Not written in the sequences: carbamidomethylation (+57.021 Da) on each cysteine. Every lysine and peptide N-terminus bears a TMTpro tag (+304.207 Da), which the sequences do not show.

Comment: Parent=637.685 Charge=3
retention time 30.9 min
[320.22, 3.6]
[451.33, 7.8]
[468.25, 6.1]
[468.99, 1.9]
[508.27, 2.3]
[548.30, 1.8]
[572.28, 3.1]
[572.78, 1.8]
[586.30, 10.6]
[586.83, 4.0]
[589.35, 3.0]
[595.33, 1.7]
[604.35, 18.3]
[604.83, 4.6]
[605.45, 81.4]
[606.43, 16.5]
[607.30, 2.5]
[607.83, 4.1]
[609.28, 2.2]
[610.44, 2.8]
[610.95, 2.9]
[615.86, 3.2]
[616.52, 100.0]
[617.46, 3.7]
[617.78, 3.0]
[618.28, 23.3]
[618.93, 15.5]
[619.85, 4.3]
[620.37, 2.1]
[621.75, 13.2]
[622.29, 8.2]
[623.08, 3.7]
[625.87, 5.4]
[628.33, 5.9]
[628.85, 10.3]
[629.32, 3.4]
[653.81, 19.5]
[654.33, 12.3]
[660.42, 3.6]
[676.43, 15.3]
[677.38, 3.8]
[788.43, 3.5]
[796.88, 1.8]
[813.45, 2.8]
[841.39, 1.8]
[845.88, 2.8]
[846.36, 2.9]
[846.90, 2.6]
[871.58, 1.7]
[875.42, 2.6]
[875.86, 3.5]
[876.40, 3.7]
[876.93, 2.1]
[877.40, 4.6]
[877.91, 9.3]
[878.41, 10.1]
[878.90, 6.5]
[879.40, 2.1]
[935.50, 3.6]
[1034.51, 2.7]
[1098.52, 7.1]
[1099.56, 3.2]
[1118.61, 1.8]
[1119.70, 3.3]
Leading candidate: GNIAQM(ox)YHAPGK
Confidence: 0.99
Modifications: oxidation on M6
Calculated monoisotopic mass: 1910.0329 Da
Matched intensity: 37%
Bonds covered: 9 of 11
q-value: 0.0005
Species: Homo sapiens
Neutral mass: 1910.033 Da
Residues the ladder does not order: G1-I3
Peak assignments: [(451.33, "y1"), (508.27, "y2"), (589.35, "b3"), (605.45, "y3"), (606.43, "y3 M+1"), (618.28, "b8^2"), (653.81, "b9^2"), (660.42, "b4"), (676.43, "y4"), (677.38, "y4 M+1"), (788.43, "b5"), (813.45, "y5"), (935.50, "b6"), (1098.52, "b7"), (1099.56, "b7 M+1")]

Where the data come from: Source organism: Homo sapiens. Sample details: strain: Ramos; material: cells; extract: streptavidin enrichment of probe-labelled proteins (protein-directed ABPP); method: TMT multiplex, MS3, Orbitrap; multiplexed conditions: DMSO or competitors FWG-1A, FWG-1B, FWG-2A, FWG-2B (50 µM, 3 h) followed by alkyne probes FWG-3A, FWG-3B, FWG-4A, FWG-4B (10 µM, 1 h); fraction: 10. Proteolytic enzyme: trypsin. Which fragmentation method? CID. MS2 resolution: low (0.5 m/z tolerance).